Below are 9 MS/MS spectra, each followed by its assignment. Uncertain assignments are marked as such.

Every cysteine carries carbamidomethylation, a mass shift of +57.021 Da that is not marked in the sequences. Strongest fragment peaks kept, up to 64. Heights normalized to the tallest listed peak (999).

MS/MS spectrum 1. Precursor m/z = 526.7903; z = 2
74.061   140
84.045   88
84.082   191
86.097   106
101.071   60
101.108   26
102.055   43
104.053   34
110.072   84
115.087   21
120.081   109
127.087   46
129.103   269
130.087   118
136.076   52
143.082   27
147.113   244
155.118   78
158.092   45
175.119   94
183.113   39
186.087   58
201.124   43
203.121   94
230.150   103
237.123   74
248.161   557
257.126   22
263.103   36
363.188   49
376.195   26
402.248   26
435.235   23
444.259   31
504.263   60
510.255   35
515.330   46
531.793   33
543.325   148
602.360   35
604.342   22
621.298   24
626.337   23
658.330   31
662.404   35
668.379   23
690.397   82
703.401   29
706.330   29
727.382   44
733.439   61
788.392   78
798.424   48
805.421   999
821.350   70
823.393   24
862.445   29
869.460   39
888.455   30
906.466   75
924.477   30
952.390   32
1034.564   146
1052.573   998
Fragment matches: y1+ at 147.113, y2+ at 248.161, y3+ at 363.188, y4+ at 510.255, b4+ at 444.259, b5+ at 543.325, b6+ at 690.397, b7+ at 805.421, b8+ at 906.466, y1-H2O+ at 129.103, y1-NH3+ at 130.087, y2-H2O+ at 230.150, b7-NH3+ at 788.392, b8-H2O+ at 888.455, a5+ at 515.330, a6+ at 662.404, precursor+ at 1052.573, int VT-H2O at 183.113, int VT at 201.124, int FD at 263.103, T immonium at 74.061, K-NH3 immonium at 84.082, K immonium at 101.108, F immonium at 120.081
Top candidate: RSVTVFDTK
Match confidence: very high
Mass error: -0.2 ppm

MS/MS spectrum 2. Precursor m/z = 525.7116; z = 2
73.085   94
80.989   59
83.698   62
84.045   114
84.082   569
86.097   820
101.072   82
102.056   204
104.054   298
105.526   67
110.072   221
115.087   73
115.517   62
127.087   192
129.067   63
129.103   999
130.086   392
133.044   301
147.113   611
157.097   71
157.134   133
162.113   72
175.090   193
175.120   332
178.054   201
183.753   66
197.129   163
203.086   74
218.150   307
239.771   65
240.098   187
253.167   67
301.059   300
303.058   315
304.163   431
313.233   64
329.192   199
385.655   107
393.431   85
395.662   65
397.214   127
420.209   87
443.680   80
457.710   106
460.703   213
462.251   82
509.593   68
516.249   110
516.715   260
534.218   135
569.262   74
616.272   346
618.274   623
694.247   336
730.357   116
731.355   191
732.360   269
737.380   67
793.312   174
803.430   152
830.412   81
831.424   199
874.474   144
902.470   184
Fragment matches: y1+ at 175.120, y2+ at 304.163, y4+ at 534.218, y5+ at 694.247, y6+ at 793.312, b2-H2O+ at 240.098, a1+ at 101.072, precursor-H2O++ at 516.715, E-H2O immonium at 84.045, E immonium at 102.056, C(cam) immonium at 133.044
Top candidate: QEVCDDER
Match confidence: high
Mass error: +0.2 ppm

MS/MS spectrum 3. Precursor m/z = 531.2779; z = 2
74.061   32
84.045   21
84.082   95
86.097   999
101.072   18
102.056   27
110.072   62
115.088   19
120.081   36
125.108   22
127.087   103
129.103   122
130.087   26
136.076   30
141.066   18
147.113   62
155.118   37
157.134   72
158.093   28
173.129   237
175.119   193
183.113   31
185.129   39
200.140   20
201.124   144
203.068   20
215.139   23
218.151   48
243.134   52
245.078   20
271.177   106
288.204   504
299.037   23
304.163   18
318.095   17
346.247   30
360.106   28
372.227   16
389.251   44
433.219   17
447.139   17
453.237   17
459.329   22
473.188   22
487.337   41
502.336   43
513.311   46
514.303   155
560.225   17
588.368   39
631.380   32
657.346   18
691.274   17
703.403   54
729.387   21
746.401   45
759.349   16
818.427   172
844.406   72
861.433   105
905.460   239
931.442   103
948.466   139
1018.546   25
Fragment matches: y1+ at 147.113, y2+ at 218.151, y8+ at 861.433, y9+ at 948.466, b2+ at 201.124, b8+ at 844.406, y1-H2O+ at 129.103, y1-NH3+ at 130.087, y2-H2O+ at 200.140, y9-NH3+ at 931.442, b2-H2O+ at 183.113, a2+ at 173.129, int AI-CO at 157.134, int AI at 185.129, E-H2O immonium at 84.045, K-NH3 immonium at 84.082, L/I immonium at 86.097, E immonium at 102.056
Top candidate: ISNEEAISAK
Match confidence: high
Mass error: +1.1 ppm

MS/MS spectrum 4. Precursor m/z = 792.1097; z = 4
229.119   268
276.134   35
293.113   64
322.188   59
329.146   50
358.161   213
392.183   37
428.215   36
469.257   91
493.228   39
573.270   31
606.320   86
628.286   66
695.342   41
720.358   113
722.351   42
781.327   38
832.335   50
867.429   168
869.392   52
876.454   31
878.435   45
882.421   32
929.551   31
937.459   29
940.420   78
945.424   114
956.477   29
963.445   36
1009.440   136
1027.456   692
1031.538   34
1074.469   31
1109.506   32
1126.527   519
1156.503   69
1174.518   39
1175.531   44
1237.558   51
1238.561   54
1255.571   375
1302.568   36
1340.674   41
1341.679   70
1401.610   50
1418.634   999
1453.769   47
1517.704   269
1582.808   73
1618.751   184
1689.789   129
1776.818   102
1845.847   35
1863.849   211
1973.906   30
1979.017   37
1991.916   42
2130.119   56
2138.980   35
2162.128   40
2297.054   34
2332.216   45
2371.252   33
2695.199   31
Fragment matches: y2+ at 322.188, y3+ at 469.257, y4+ at 606.320, y5+ at 720.358, y6+ at 867.429, y8+ at 1126.527, y9+ at 1255.571, y9++ at 628.286, y10+ at 1418.634, y11+ at 1517.704, y12+ at 1618.751, y13+ at 1689.789, y14+ at 1776.818, y15+ at 1863.849, y16+ at 1991.916, y19+ at 2297.054, y23+ at 2695.199, b2+ at 229.119, b3+ at 358.161, b7+ at 722.351, b8+ at 869.392, b9+ at 940.420, b10+ at 1027.456, b11+ at 1174.518, b12+ at 1302.568, b20+ at 2138.980, y8-NH3+ at 1109.506, y9-H2O+ at 1237.558, y10-NH3+ at 1401.610, y15-H2O+ at 1845.847, y16-H2O+ at 1973.906, b10-H2O+ at 1009.440, b11-H2O+ at 1156.503, int FQ at 276.134, int YE at 293.113, int VYE at 392.183, int TVYE at 493.228, b11+ isotope at 1175.531, y9-H2O+ isotope at 1238.561
Top candidate: DLELGGHM(ox)ASFQSSATVYEVCFNHFFR
Match confidence: very high
Mass error: -0.7 ppm

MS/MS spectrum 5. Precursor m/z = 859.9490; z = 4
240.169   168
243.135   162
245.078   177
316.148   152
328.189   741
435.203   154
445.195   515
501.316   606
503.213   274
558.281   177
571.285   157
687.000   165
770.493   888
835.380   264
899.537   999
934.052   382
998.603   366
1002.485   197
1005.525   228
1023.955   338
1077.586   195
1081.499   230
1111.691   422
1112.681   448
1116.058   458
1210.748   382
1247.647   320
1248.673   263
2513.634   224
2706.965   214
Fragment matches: y4+ at 501.316, y7+ at 770.493, y8+ at 899.537, y9+ at 998.603, y10+ at 1111.691, y11+ at 1210.748, y23++ at 1247.647, b3+ at 328.189, int EI at 243.135
Top candidate: DVLMEEIIANYHANAQDAEVVLVEGLVPTRK
Match confidence: high
Mass error: -1.1 ppm

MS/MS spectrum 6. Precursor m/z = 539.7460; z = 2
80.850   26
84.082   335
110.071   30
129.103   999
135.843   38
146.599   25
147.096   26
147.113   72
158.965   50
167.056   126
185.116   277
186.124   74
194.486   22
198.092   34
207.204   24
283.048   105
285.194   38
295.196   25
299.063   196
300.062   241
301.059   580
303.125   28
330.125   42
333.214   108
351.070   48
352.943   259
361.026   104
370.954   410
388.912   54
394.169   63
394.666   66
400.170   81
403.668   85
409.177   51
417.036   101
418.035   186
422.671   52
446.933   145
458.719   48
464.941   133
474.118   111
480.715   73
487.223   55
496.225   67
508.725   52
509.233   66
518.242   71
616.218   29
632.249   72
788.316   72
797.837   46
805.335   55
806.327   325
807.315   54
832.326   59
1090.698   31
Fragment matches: -
Top candidate: unassigned

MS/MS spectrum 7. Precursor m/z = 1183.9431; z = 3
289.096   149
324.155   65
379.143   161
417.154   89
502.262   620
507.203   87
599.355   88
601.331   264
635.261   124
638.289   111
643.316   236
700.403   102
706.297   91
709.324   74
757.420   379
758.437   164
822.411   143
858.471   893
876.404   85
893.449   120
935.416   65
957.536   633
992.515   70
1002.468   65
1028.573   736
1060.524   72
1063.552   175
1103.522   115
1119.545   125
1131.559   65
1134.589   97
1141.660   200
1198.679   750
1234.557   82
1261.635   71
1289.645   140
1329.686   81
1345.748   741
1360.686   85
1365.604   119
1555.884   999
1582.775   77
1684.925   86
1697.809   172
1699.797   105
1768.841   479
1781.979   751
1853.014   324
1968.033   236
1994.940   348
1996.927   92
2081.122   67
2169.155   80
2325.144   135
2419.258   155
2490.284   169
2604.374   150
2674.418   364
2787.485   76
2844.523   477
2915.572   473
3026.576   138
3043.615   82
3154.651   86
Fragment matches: y4+ at 502.262, y5+ at 601.331, y6+ at 700.403, y7+ at 757.420, y8+ at 858.471, y9+ at 957.536, y10+ at 1028.573, y11+ at 1141.660, y12+ at 1198.679, y13+ at 1345.748, y15+ at 1555.884, y16+ at 1684.925, y17+ at 1781.979, y18+ at 1853.014, y19+ at 1968.033, y20+ at 2081.122, y24+ at 2419.258, y25+ at 2490.284, y27+ at 2674.418, y28+ at 2787.485, y29+ at 2844.523, y30+ at 2915.572, y31+ at 3043.615, b3+ at 379.143, b4+ at 507.203, b5+ at 635.261, b6+ at 706.297, b8+ at 876.404, b10+ at 1060.524, b11+ at 1131.559, b16+ at 1582.775, b17+ at 1697.809, b18+ at 1768.841, b20+ at 1994.940, b25++ at 1261.635, y31-NH3+ at 3026.576, y32-NH3+ at 3154.651, int CQ at 289.096, int PEP at 324.155, int CQQ at 417.154, int PIFGLA at 599.355
Top candidate: FACQQAGIALAGGHSIDAPEPIFGLAVTGVVPTER
Match confidence: very high
Mass error: -0.3 ppm

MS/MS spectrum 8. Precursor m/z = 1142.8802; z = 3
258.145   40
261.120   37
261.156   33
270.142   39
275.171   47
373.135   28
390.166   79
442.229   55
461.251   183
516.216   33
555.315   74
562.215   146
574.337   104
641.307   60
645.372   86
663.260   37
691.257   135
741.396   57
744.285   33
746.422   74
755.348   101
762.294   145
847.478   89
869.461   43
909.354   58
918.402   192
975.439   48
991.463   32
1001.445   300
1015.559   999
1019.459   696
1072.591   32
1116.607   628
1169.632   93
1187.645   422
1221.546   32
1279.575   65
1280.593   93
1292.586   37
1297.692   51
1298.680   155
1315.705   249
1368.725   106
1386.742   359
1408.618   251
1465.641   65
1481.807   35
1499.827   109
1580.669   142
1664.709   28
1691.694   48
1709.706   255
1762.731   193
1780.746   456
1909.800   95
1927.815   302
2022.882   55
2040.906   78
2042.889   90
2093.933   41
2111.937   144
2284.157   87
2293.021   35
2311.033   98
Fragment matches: y2+ at 275.171, y3+ at 461.251, y4+ at 574.337, y5+ at 645.372, y6+ at 746.422, y9+ at 1015.559, y10+ at 1116.607, y11+ at 1187.645, y12+ at 1315.705, y13+ at 1386.742, y14+ at 1499.827, b5+ at 641.307, b6+ at 755.348, b8+ at 1019.459, b10+ at 1279.575, b11+ at 1408.618, b12+ at 1465.641, b13+ at 1580.669, b14+ at 1709.706, b15+ at 1780.746, b16+ at 1927.815, b17+ at 2040.906, b18+ at 2111.937, b20+ at 2311.033, y2-NH3+ at 258.145, y11-H2O+ at 1169.632, y12-H2O+ at 1297.692, y12-NH3+ at 1298.680, y13-H2O+ at 1368.725, y14-H2O+ at 1481.807, b8-H2O+ at 1001.445, b14-H2O+ at 1691.694, b15-H2O+ at 1762.731, b16-H2O+ at 1909.800, b17-H2O+ at 2022.882, b18-H2O+ at 2093.933, b20-H2O+ at 2293.021, a8+ at 991.463, int GDEA at 373.135, int PYE at 390.166, int PATTA at 442.229, int PATTAL at 555.315, int PYEGD at 562.215, int PYEGDE at 691.257
Top candidate: DFIQHNYTPYEGDEAFLAQATPATTALWQK
Match confidence: very high
Mass error: -0.5 ppm

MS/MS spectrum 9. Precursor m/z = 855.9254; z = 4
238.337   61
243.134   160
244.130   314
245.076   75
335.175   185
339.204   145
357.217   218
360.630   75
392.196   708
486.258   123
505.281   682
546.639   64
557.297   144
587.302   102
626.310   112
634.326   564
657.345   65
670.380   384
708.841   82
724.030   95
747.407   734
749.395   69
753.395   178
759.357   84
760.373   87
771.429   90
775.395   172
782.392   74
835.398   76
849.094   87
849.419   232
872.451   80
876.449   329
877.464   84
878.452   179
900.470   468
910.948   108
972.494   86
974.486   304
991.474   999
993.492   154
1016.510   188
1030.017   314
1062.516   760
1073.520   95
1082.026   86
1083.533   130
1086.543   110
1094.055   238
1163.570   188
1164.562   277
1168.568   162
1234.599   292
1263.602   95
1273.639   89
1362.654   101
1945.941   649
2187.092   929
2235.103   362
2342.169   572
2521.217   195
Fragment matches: y3+ at 335.175, y4+ at 392.196, y5+ at 505.281, y6+ at 634.326, y7+ at 747.407, y8+ at 876.449, y9+ at 991.474, y10+ at 1062.516, y11+ at 1163.570, y12+ at 1234.599, y13+ at 1362.654, y17++ at 910.948, y20++ at 1082.026, y23+ at 2521.217, b2+ at 244.130, b3+ at 357.217, b4+ at 486.258, b5+ at 557.297, b6+ at 670.380, b7+ at 771.429, b8+ at 900.470, b9+ at 1086.543, b17+ at 1945.941, b18++ at 1030.017, b19+ at 2187.092, b19++ at 1094.055, b23+++ at 849.094, y20-NH3++ at 1073.520, b3-H2O+ at 339.204, b21-NH3+ at 2342.169, int LE at 243.134, int DE at 245.076
Top candidate: DKLEAITEWTAENVHHAIQATADELEIGMGK
Match confidence: very high
Mass error: +1.7 ppm

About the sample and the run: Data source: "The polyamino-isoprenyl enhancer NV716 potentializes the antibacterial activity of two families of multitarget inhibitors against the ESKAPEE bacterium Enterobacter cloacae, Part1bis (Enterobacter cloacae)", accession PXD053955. The biological material was derived from Enterobacter cloacae. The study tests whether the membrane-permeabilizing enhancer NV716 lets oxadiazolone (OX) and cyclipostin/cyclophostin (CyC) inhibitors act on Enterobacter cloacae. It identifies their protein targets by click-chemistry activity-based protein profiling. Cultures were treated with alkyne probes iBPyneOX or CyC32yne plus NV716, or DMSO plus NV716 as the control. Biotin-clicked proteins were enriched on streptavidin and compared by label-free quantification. Enzyme: trypsin. Data acquired on Q Exactive Plus. Where isotope peaks gave a fragment's charge, it was converted to its singly charged m/z.